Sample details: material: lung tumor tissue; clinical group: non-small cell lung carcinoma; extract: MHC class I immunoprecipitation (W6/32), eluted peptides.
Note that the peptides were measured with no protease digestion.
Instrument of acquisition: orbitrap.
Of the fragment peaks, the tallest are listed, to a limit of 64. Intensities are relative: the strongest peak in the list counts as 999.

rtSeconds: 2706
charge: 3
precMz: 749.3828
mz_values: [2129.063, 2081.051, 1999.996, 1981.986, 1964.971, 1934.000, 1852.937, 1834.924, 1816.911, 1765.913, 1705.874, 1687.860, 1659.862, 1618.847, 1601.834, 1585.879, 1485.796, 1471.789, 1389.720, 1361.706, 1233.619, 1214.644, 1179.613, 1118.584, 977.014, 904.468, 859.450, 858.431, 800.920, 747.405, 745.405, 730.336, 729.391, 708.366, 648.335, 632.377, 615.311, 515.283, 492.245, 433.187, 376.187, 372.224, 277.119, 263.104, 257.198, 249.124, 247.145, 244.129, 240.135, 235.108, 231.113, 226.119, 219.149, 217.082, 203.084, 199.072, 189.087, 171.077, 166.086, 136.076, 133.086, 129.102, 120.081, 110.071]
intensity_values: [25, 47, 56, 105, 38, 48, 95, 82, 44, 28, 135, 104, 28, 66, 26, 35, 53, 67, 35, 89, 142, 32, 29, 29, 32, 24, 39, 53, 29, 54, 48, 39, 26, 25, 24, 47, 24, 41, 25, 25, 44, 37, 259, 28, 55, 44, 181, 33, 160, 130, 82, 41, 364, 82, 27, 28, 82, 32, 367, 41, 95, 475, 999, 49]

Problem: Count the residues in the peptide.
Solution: Its length is 18 residues.

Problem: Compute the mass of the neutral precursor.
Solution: Computed: 2245.127 Da. Method: (m/z − 1.00728) × 3.

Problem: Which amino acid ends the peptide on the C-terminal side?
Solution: Phenylalanine, i.e. F.

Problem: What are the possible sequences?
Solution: {"VFEKKDKNEDKKIDFSEF": 0.99}

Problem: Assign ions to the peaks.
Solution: 120.08 -> imm F, 166.09 -> y1, 189.09 -> internal SE-CO, 199.07 -> internal SE-H2O, 217.08 -> internal SE, 219.15 -> a2, 235.11 -> internal FS, 244.13 -> b4-NH3++, 247.15 -> b2, 257.20 -> internal KK, 263.10 -> internal DF, 277.12 -> y2-H2O, 372.22 -> internal KKD, 376.19 -> b3, 632.38 -> b5, 729.39 -> b6-H2O, 745.41 -> b12++, 747.41 -> b6, 1118.58 -> b9, 1233.62 -> b10, 1361.71 -> b11, 1471.79 -> b12-H2O, 1852.94 -> y15-H2O, 1934.00 -> b16-H2O, 1981.99 -> y16-H2O, 2000.00 -> y16, 2081.05 -> b17, 2129.06 -> y17-H2O

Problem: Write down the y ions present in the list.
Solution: y1 and y16.

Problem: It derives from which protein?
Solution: Protein S100-A7A (S100A7A, Q86SG5), residues 58 to 75 (shared; other genes: 1).